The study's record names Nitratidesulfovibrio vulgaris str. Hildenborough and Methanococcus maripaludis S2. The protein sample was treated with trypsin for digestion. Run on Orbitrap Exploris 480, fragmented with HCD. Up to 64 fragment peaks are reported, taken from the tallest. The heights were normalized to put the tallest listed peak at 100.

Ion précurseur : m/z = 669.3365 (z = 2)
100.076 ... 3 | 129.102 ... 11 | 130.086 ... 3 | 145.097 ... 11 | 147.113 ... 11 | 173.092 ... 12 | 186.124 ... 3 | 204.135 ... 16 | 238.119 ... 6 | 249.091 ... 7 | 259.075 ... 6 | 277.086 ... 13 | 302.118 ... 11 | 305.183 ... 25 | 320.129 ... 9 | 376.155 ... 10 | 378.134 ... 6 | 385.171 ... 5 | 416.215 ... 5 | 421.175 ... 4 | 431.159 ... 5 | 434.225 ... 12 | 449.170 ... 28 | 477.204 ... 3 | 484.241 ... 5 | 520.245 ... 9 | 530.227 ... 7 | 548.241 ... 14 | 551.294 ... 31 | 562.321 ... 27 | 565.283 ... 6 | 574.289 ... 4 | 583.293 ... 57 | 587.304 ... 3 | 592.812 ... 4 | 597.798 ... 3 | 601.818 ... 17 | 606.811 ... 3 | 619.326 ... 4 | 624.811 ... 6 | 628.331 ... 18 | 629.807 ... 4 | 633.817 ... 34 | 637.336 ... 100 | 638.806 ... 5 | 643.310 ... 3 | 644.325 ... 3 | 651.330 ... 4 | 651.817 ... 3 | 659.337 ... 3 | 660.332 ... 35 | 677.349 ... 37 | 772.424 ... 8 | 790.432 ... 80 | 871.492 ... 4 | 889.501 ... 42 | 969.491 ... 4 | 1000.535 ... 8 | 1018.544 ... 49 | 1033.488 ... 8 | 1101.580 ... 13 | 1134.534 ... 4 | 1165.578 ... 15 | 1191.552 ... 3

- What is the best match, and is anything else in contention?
  ATM[Oxidation]EVLDKETGK
Probability correct: 0.99
Alternative assignments: none

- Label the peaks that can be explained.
  - 637.336: precursor-CH4SO++
- 790.432: y7
- 583.293: y10++
- 1018.544: y9
- 889.501: y8
- 677.349: y6
- 660.332: precursor-H2O++
- 633.817: y11++
- 551.294: y10-CH4SO++
- 449.170: b4
- 562.321: y5
- 305.183: y3
- 601.818: y11-CH4SO++
- 204.135: y2
- 1165.578: y10
- 548.241: b5
- 1101.580: y10-CH4SO
- 277.086: M[Oxidation]E internal
- 434.225: y4
- 173.092: b2
- 145.097: a2
- 129.102: y1-H2O
- 147.113: y1
- 302.118: b3-H2O
- 376.155: M[Oxidation]EV internal
- 520.245: a5
- 320.129: b3
- 772.424: y7-H2O
- 1000.535: y9-H2O
- 1033.488: b9
- 249.091: TM[Oxidation] internal
- 530.227: b5-H2O
- 259.075: M[Oxidation]E-H2O internal
- 624.811: y11-H2O++
- 378.134: TM[Oxidation]E internal
- 484.241: b5-CH4SO
- 431.159: b4-H2O
- 416.215: y4-H2O
- 385.171: b4-CH4SO
- 1134.534: b10
- 969.491: b9-CH4SO
- 574.289: y10-H2O++
- 871.492: y8-H2O
- 421.175: a4
- 186.124: y2-H2O
- 659.337: y6-H2O
- 130.086: y1-NH3
- 477.204: TM[Oxidation]EV internal
- 643.310: b6-H2O
- 1191.552: b11

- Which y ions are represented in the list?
  y1, y2, y3, y4, y5, y6, y7, y8, y9, y10 and y11.

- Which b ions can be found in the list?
  b2, b3, b4, b5, b9, b10 and b11.

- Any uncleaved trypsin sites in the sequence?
  Missed after K8; count 1.

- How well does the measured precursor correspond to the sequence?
  Theory gives m/z 669.3345; the error is then +3.0 ppm.